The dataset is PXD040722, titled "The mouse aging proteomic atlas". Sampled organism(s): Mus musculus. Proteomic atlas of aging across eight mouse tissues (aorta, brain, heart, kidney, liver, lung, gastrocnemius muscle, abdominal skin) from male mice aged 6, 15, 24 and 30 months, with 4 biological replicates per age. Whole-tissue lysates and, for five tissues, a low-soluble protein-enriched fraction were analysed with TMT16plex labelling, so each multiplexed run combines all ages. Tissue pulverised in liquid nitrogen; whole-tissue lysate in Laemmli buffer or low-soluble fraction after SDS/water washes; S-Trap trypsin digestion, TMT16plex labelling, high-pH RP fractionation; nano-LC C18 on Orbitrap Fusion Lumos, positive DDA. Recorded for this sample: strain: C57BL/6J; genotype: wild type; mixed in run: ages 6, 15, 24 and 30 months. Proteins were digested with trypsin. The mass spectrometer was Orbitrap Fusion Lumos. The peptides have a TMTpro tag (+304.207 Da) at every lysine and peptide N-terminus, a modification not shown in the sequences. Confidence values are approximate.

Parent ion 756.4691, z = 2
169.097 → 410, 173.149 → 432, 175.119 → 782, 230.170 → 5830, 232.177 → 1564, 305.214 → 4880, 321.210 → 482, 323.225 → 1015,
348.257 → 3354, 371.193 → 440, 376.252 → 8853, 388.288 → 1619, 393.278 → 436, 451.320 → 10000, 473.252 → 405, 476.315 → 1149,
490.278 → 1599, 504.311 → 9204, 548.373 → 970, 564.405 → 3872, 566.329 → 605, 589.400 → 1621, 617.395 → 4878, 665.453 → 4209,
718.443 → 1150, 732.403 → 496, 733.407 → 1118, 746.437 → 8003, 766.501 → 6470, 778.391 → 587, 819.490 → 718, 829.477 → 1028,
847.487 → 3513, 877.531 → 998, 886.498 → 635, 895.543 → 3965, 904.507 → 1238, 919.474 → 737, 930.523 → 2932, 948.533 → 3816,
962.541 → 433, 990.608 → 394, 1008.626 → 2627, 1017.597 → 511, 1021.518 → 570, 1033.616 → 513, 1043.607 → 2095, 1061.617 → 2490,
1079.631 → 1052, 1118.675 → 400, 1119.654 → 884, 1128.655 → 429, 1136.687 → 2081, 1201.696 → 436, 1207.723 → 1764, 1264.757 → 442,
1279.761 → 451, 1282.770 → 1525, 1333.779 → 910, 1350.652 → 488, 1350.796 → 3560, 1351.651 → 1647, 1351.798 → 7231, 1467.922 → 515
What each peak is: 451.32 y1+ | 564.41 y2+ | 665.45 y3+ | 766.50 y4+ | 895.54 y5+ | 1008.63 y6+ | 1136.69 y7+ | 376.25 b1+ | 504.31 b2+ | 617.40 b3+ | 746.44 b4+ | 847.49 b5+ | 948.53 b6+ | 1061.62 b7+ | 877.53 y5-H2O+ | 990.61 y6-H2O+ | 1118.68 y7-H2O+ | 1119.65 y7-NH3+ | 829.48 b5-H2O+ | 930.52 b6-H2O+ | 1043.61 b7-H2O+ | 348.26 a1+ | 476.32 a2+ | 589.40 a3+ | 718.44 a4+ | 819.49 a5+ | 1033.62 a7+ | 371.19 QLE internal | 305.21 tag ion
Assignment: AQLETTLK
Match confidence: near certain
Modifications: only the fixed ones | Theoretical neutral mass: 1510.9216 Da | Error: +1.4 ppm | Intensity explained: 69% | Backbone bonds with an ion: 7 of 7 | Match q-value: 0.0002 | Taxon: Mus musculus | Precursor neutral mass: 1510.924 Da | Residues the ladder does not order: none